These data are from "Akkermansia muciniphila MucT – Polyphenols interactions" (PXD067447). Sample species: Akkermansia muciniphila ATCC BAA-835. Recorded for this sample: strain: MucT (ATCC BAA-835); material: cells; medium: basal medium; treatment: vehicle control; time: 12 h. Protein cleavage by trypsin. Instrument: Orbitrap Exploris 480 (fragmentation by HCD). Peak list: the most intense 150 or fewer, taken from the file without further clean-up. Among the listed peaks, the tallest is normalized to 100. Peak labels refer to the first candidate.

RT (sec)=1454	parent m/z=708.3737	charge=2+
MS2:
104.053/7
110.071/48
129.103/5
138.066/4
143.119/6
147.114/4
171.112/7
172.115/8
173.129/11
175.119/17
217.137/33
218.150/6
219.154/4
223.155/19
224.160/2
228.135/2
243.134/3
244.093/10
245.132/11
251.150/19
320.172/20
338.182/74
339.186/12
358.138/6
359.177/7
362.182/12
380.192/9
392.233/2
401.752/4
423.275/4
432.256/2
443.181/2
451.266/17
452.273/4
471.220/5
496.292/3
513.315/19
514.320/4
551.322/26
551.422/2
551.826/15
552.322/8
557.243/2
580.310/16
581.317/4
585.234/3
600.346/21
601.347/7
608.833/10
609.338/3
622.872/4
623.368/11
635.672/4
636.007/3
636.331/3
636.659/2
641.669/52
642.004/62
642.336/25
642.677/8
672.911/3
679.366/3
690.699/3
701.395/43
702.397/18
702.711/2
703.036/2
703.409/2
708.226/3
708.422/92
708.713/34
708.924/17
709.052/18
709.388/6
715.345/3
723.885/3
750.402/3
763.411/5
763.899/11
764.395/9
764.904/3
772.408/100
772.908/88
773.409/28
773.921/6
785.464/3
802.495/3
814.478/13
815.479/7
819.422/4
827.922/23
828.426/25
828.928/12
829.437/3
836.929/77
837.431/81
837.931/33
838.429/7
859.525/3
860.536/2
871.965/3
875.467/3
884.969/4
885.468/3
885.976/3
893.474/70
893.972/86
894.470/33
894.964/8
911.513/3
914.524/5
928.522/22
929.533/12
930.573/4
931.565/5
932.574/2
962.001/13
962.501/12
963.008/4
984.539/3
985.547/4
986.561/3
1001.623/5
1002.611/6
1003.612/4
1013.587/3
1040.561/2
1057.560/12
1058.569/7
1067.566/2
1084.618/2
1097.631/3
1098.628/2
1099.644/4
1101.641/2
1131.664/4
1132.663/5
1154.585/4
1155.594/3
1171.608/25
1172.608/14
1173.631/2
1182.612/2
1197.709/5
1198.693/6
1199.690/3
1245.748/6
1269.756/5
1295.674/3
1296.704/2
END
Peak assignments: 104.053 immonium M; 175.119 y1; 217.137 a2; 245.132 b2; 359.177 b3; 496.292 y4-NH3; 513.315 y4; 514.320 y4+i; 585.234 b5-NH3; 600.346 y5; 601.347 y5+i; 701.395 y6; 702.397 y6+i; 715.345 b6; 814.478 y7; 815.479 y7+i; 928.522 y8; 929.533 y8+i; 1057.560 y9; 1058.569 y9+i; 1154.585 y10-NH3; 1155.594 y10-NH3+i; 1171.608 y10; 1172.608 y10+i
ID: MINENLTSPQLR
How sure: firm
Elemental formula: C59H102N18O20S
Theoretical neutral mass: 1414.7238 Da
Intensity explained: 16%
Cleavages seen: 8 of 11
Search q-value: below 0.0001
Protein: Type II secretion system protein E (Amuc_1586, B2ULL9)
Organism: Akkermansia muciniphila
Measured neutral mass: 1414.733 Da
Order not shown by the fragments: M1-I2, P9-L11